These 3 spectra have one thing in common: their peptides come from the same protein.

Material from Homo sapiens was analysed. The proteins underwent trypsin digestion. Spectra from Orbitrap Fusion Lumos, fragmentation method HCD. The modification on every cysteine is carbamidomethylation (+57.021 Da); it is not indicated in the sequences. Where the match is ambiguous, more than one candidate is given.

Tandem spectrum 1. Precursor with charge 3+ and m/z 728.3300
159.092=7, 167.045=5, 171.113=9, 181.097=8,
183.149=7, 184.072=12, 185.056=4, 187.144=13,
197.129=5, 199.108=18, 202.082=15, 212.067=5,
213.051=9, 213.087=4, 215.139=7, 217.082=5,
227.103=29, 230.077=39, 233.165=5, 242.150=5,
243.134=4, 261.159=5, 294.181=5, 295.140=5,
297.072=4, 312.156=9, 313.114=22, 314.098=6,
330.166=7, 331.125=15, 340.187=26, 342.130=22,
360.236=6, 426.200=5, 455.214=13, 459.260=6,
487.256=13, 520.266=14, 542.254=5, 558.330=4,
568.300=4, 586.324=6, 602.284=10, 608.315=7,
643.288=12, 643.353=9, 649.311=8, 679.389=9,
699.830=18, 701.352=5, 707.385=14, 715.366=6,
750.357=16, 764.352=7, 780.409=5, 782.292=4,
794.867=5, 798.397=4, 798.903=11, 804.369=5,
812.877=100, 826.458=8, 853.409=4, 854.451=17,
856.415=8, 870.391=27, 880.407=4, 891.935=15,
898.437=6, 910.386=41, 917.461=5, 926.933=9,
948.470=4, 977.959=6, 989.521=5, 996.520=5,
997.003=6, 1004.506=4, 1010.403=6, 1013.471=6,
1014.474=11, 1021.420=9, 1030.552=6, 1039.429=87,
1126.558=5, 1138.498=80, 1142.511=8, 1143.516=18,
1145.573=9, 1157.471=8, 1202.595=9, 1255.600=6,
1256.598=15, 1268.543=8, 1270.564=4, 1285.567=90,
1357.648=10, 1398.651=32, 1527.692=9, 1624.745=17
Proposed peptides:
- NDTLDPELFVECTECGRK [secure, 99%]
Annotation: [(360.236, "y3"), (520.266, "y4"), (649.311, "y5"), (750.357, "y6"), (910.386, "y7"), (1039.429, "y8"), (1138.498, "y9"), (1285.567, "y10"), (643.288, "y10²⁺"), (1398.651, "y11"), (699.830, "y11²⁺"), (1527.692, "y12"), (764.352, "y12²⁺"), (1624.745, "y13"), (812.877, "y13²⁺"), (870.391, "y14²⁺"), (926.933, "y15²⁺"), (230.077, "b2"), (331.125, "b3"), (1021.420, "y8-H2O"), (1268.543, "y10-NH3"), (804.369, "y13-NH3²⁺"), (212.067, "b2-H2O"), (213.051, "b2-NH3"), (313.114, "b3-H2O"), (314.098, "b3-NH3"), (426.200, "b4-H2O"), (880.407, "b8-H2O"), (202.082, "a2"), (187.144, "internal TL-CO"), (197.129, "internal TL-H2O"), (199.108, "internal PE-CO"), (213.087, "internal DP"), (215.139, "internal TL"), (217.082, "internal DT"), (227.103, "internal PE"), (233.165, "internal LF-CO"), (243.134, "internal EL"), (261.159, "internal LF"), (312.156, "internal DTL-H2O"), (330.166, "internal DTL"), (340.187, "internal PEL"), (342.130, "internal DPE"), (455.214, "internal LDPE"), (487.256, "internal PELF"), (586.324, "internal PELFV"), (715.366, "internal PELFVE")]

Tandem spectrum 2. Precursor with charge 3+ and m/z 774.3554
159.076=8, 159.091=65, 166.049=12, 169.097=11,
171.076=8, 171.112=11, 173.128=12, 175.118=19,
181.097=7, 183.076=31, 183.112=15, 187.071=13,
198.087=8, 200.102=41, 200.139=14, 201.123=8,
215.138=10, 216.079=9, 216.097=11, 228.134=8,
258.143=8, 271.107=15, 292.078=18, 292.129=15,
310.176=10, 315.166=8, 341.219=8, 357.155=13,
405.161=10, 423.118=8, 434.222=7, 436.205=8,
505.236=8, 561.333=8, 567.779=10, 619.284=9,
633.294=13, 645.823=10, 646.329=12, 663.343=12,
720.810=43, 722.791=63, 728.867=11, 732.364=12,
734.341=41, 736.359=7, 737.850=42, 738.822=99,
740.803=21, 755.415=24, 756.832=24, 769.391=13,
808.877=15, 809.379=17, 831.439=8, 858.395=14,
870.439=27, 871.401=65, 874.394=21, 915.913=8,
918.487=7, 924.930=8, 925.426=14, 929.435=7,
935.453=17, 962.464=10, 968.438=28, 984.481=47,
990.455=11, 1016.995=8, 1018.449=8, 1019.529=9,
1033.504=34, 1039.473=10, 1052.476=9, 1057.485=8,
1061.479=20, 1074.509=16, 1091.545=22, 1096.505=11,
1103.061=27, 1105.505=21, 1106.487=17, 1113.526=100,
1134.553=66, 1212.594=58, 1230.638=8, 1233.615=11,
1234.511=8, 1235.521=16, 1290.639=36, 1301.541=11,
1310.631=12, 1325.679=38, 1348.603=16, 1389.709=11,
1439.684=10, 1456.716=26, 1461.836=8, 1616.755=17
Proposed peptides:
- AQWSTMCMLVELHTQSQDR [secure, 99%]
Annotation: [(175.118, "y1"), (505.236, "y4"), (633.294, "y5"), (734.341, "y6"), (871.401, "y7"), (436.205, "y7²⁺"), (984.481, "y8"), (1113.526, "y9"), (1212.594, "y10"), (1325.679, "y11"), (663.343, "y11²⁺"), (1456.716, "y12"), (728.867, "y12²⁺"), (1616.755, "y13"), (808.877, "y13²⁺"), (874.394, "y14²⁺"), (924.930, "y15²⁺"), (968.438, "y16²⁺"), (1061.479, "y17²⁺"), (200.102, "b2"), (1096.505, "y9-NH3"), (1439.684, "y12-NH3"), (915.913, "y15-H2O²⁺"), (1052.476, "y17-H2O²⁺"), (183.076, "b2-NH3"), (405.161, "internal CML"), (423.118, "internal MCM"), (159.091, "imm(W)"), (809.379, "y13²⁺+i"), (925.426, "y15²⁺+i")]

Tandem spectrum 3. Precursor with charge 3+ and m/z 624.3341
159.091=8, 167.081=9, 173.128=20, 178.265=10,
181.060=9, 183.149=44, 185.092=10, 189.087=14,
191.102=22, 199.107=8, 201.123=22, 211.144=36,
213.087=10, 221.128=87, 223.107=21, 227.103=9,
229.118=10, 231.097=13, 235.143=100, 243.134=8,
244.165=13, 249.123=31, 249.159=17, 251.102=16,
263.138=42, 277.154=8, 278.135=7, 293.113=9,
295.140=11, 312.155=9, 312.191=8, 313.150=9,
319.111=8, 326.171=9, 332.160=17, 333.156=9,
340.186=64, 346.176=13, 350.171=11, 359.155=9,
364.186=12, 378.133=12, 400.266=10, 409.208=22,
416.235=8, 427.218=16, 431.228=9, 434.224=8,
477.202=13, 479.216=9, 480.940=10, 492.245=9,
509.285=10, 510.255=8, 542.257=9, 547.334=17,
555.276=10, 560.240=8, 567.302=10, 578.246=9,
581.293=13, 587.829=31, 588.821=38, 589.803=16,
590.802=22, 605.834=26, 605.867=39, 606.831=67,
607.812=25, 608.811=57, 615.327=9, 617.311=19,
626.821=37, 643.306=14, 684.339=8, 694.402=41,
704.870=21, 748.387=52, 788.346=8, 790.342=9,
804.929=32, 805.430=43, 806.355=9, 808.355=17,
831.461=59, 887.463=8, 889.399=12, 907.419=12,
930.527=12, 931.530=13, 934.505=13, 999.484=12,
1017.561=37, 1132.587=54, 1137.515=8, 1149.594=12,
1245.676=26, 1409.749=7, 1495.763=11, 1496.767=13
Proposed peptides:
- VYISYLDSVHFFRPK [secure, 99%]
Annotation: [(244.165, "y2"), (400.266, "y3"), (547.334, "y4"), (694.402, "y5"), (831.461, "y6"), (416.235, "y6²⁺"), (930.527, "y7"), (1017.561, "y8"), (509.285, "y8²⁺"), (1132.587, "y9"), (1245.676, "y10"), (704.870, "y11²⁺"), (1495.763, "y12"), (748.387, "y12²⁺"), (804.929, "y13²⁺"), (263.138, "b2"), (235.143, "a2"), (346.176, "internal YIS-H2O"), (364.186, "internal YIS"), (479.216, "internal SYLD"), (805.430, "y13²⁺+i"), (931.530, "y7+i"), (1496.767, "y12+i")]

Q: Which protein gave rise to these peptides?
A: Histone acetyltransferase p300 (EP300, Q09472).